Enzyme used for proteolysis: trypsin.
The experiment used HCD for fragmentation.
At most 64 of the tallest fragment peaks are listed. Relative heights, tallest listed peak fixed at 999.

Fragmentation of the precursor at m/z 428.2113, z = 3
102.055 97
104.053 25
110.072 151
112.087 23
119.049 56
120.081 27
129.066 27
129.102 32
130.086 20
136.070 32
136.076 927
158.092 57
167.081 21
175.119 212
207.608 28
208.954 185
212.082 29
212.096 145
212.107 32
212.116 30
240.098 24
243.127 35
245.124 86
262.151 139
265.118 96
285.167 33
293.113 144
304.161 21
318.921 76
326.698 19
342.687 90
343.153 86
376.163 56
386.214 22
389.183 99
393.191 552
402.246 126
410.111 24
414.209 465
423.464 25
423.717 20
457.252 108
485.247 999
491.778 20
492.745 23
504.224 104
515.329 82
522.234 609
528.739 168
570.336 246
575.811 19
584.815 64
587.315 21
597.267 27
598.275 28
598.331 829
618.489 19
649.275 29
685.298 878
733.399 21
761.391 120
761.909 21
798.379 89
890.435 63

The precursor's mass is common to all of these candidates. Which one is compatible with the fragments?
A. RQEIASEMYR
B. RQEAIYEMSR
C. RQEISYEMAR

RQEAIYEMSR, candidate B. Count the b and y ions that match: 8 for A, 15 for B and 4 for C.

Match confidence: 0.99
Ion assignments: {"102.06": "immonium E", "104.05": "immonium M", "112.09": "immonium R-17", "136.08": "immonium Y", "158.09": "y1-17", "175.12": "y1", "207.61": "b3^2", "243.13": "b4^2", "245.12": "y2-17", "262.15": "y2", "265.12": "internal YE-28", "285.17": "b2", "293.11": "internal YE", "343.15": "y5^2", "376.16": "y3-17", "386.21": "a3", "393.19": "y3", "414.21": "b3", "457.25": "a4", "485.25": "b4", "504.22": "y4-18", "522.23": "y4", "570.34": "a5", "598.33": "b5", "685.30": "y5", "733.40": "a6", "761.39": "b6", "798.38": "y6", "890.44": "b7"}